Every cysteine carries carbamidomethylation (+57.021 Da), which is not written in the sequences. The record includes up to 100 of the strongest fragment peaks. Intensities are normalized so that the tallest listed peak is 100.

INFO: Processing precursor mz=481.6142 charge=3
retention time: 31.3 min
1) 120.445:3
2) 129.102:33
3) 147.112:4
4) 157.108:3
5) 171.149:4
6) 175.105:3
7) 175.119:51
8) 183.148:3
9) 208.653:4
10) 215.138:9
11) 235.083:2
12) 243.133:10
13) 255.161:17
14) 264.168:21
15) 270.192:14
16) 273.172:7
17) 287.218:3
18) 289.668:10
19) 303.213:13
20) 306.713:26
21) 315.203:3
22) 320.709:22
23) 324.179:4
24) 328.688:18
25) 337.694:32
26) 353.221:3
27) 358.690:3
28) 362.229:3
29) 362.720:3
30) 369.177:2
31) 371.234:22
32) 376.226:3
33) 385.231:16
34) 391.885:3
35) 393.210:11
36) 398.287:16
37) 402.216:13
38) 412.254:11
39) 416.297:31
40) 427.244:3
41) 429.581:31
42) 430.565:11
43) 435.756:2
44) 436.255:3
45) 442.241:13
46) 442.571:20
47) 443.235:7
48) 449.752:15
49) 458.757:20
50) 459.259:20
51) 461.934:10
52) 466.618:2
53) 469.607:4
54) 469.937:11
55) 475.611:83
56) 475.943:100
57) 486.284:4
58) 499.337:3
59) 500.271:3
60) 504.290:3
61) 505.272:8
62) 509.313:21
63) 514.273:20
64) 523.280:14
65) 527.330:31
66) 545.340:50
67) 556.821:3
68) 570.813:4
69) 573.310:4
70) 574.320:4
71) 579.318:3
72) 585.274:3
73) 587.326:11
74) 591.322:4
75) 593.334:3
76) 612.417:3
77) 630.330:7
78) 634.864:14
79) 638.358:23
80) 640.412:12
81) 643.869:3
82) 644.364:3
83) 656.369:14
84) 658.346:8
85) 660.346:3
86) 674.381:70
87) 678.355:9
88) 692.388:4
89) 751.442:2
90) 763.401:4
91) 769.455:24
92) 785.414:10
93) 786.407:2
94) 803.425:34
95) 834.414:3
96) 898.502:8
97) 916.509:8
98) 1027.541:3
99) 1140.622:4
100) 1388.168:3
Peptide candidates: {"RIKELEEELKR": "secure, 99%"}
Modifications: none; Elemental formula: C62H111N19O20; Monoisotopic mass: 1441.8253 Da; Mass error: -3.1 ppm; Taxon: Homo sapiens; Precursor neutral mass: 1441.821 Da; Order not shown by the fragments: none
Annotated peaks: 475.943 (precursor-NH3+++), 475.611 (precursor-H2O+++), 674.381 (y5), 175.119 (y1), 545.340 (y4), 803.425 (y6), 337.694 (y5++), 429.581 (y10+++), 416.297 (y3), 527.330 (b4), 769.455 (b6), 320.709 (b5++), 509.313 (b4-H2O), 264.168 (b4++), 459.259 (y7++ 13C), 514.273 (b8++), 458.757 (y7++), 328.688 (y5-H2O++), 255.161 (b4-H2O++), 398.287 (b3), 385.231 (b6++), 449.752 (b7++), 523.280 (y8++), 656.369 (y5-H2O), 634.864 (b10++), 270.192 (b2), 402.216 (y6++), 303.213 (y2), 640.412 (b5), 393.210 (y6-H2O++), 587.326 (y9++), 243.133 (int. EL), 785.414 (y6-H2O), 215.138 (int. EL-CO), 916.509 (y7), 898.502 (b7), 505.272 (b8-H2O++), 273.172 (y4++), 1140.622 (b9), 570.813 (b9++), 208.653 (y3++), 1027.541 (b8), 391.885 (y9+++), 499.337 (a4), 157.108 (y1-H2O), 643.869 (y10++), 612.417 (a5), 500.271 (int. KELE), 376.226 (b6-H2O++), 751.442 (b6-H2O)

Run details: Organism(s): Homo sapiens. Fragment ions were generated by HCD.